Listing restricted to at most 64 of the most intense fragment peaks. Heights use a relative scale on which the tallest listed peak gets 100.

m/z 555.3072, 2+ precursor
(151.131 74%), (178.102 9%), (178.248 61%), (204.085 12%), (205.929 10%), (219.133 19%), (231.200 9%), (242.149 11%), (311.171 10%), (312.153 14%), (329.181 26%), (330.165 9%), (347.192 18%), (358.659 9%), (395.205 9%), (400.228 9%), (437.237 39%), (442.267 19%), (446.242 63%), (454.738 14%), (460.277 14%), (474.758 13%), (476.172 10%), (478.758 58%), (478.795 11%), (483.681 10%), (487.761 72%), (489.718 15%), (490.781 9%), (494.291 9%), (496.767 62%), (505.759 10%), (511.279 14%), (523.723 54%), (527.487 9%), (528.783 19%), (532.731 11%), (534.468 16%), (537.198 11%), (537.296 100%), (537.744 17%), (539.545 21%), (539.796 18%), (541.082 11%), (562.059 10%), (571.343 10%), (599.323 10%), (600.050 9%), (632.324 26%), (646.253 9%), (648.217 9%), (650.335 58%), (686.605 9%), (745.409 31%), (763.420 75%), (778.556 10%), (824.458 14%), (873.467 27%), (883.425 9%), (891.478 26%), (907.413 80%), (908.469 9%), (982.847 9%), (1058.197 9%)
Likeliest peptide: ERHQVIQTV
Est. probability: 0.99
Lower-ranked matches: n/a
Mods: none
Elemental formula: C47H80N16O15
Precursor mass error: +0.8 ppm
Explained intensity: 42%
Protein match: Activity-dependent neuroprotector homeobox protein (ADNP, Q9H2P0)
Protein positions: 645-653
Precursor neutral mass: 1108.600 Da
Residues whose order the peaks leave open: H3-V5
Annotation:
(151.131 74%) "unassigned", (178.102 9%) "unassigned", (178.248 61%) "unassigned", (204.085 12%) "unassigned", (205.929 10%) "unassigned", (219.133 19%) "y2", (231.200 9%) "unassigned", (242.149 11%) "internal IQ", (311.171 10%) "unassigned", (312.153 14%) "unassigned", (329.181 26%) "y3-H2O", (330.165 9%) "y3-NH3", (347.192 18%) "y3", (358.659 9%) "unassigned", (395.205 9%) "unassigned", (400.228 9%) "unassigned", (437.237 39%) "b7-H2O^2", (442.267 19%) "y4-H2O", (446.242 63%) "b7^2", (454.738 14%) "unassigned", (460.277 14%) "y4", (474.758 13%) "unassigned", (476.172 10%) "unassigned", (478.758 58%) "unassigned", (478.795 11%) "unassigned", (483.681 10%) "unassigned", (487.761 72%) "b8-H2O^2", (489.718 15%) "unassigned", (490.781 9%) "y8^2", (494.291 9%) "unassigned", (496.767 62%) "b8^2", (505.759 10%) "unassigned", (511.279 14%) "unassigned", (523.723 54%) "unassigned", (527.487 9%) "unassigned", (528.783 19%) "unassigned", (532.731 11%) "unassigned", (534.468 16%) "unassigned", (537.198 11%) "unassigned", (537.296 100%) "unassigned", (537.744 17%) "unassigned", (539.545 21%) "unassigned", (539.796 18%) "unassigned", (541.082 11%) "unassigned", (562.059 10%) "unassigned", (571.343 10%) "unassigned", (599.323 10%) "unassigned", (600.050 9%) "unassigned", (632.324 26%) "b5-H2O", (646.253 9%) "unassigned", (648.217 9%) "unassigned", (650.335 58%) "b5", (686.605 9%) "unassigned", (745.409 31%) "b6-H2O", (763.420 75%) "b6", (778.556 10%) "unassigned", (824.458 14%) "y7", (873.467 27%) "b7-H2O", (883.425 9%) "unassigned", (891.478 26%) "b7", (907.413 80%) "unassigned", (908.469 9%) "unassigned", (982.847 9%) "unassigned", (1058.197 9%) "unassigned"

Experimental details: The sample comes from Homo sapiens. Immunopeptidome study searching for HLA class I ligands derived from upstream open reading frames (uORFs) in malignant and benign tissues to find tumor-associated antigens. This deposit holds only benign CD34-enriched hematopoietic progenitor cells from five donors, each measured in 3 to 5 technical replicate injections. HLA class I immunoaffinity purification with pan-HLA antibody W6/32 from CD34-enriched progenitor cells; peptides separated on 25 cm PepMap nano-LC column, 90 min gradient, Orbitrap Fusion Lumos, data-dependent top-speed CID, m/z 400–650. The sample: material: CD34-enriched hematopoietic progenitor cells from mobilized blood; clinical group: benign (no hematological malignancy); extract: HLA class I peptides (W6/32 immunoaffinity); method: nano-LC-MS/MS, Orbitrap Fusion Lumos, CID, positive. Was there a digestion step? No, the peptides were measured without protease treatment. Fragmentation: CID.